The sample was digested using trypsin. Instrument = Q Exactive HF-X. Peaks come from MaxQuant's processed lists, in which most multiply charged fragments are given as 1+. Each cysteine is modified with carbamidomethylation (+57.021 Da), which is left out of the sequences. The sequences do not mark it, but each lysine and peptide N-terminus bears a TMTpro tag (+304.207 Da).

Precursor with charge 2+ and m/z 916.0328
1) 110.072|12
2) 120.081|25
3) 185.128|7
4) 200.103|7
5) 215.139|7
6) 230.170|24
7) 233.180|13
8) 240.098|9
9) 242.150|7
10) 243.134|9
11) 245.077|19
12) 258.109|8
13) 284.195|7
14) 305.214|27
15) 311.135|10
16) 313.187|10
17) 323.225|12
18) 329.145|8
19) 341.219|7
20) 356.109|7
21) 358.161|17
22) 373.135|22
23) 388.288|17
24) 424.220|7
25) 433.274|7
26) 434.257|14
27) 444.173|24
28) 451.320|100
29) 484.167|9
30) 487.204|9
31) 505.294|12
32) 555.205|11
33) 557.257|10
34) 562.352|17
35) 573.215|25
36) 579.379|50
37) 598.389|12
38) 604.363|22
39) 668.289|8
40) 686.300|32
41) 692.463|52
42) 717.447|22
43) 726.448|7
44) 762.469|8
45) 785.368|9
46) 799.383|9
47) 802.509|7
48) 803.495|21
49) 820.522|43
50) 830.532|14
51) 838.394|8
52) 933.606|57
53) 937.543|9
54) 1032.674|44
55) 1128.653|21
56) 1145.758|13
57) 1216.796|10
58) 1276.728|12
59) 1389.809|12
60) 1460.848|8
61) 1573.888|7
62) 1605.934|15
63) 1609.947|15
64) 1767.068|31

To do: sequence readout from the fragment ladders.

Precursor: m/z 916.0328; charge: 2+; neutral mass: 1830.051 Da.

The y series is read from the C-terminus and starts from water plus a proton (19.018):
y1 451.320: +432.302 = K(+304.21)
y2 598.389: +147.069 = F
y3 726.448: +128.059 = Q
Interval from the last y ion to the full peptide (MH+): 1104.61 = a gap of unknown composition

b series, reading in from the N-terminus, initial value a proton (1.007):
b1 434.257: +433.250 = E with the terminal +304.21
b2 505.294: +71.037 = A
b3 604.363: +99.069 = V
b4 717.447: +113.084 = L/I
b5 830.532: +113.085 = L/I

Given the precursor mass, the b ion at 830.532 and the y ion at 726.448 break bonds that are 275.09 apart: perhaps M(+15.99) + Q (order unknown)

Reading, N- to C-terminus: EAVLL<275.09>QFK (unresolved stretches are given as masses). L = Leu or Ile.

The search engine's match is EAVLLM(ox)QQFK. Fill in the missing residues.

M(ox)Q weighs 275.094, for the gap of 275.09.
Calculated mass 1830.057 Da; observed 1830.051 Da.

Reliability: secure, 99%
Fragment assignments:
- imm. F, 120.081
- AVL internal, 284.195
- tag ion, 305.214
- b1, 434.257
- y1, 451.320
- b2, 505.294
- y2, 598.389
- b3, 604.363
- b4, 717.447
- y3, 726.448
- b5, 830.532
- y5-64, 937.543